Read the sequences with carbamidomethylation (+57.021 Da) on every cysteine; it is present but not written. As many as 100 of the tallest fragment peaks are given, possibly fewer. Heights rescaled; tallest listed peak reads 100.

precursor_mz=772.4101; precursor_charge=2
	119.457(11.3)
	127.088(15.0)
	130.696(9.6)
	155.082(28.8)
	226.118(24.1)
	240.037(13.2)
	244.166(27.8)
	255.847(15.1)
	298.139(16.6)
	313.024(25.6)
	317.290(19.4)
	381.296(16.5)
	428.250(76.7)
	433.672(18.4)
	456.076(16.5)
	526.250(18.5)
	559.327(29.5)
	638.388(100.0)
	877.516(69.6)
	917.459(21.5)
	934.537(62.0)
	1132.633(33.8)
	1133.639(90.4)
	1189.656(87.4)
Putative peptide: GPAEGPTGPAAPLPSPK (prob. 99%)
PTMs: none; Theoretical neutral mass: 1542.8042 Da; Error: +0.9 ppm; Intensity explained: 64%; Cleavages seen: 9 of 16; Protein match: G-protein coupled receptor 3 (GPR3, P46089); Location: 25-41; Taxon: Homo sapiens; Precursor neutral mass: 1542.806 Da; Order taken from the database: G1-P2, P6-T7, P9-A11, P12-L13, P14-S15, P16-K17
Fragment matches: a2 127.088, b2 155.082, b3 226.118, y2 244.166, internal PAE 298.139, y4 428.250, y6 638.388, y9 877.516, y10 934.537, y12 1132.633, y13 1189.656

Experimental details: Source organism: Homo sapiens. Precursor fragmentation: HCD.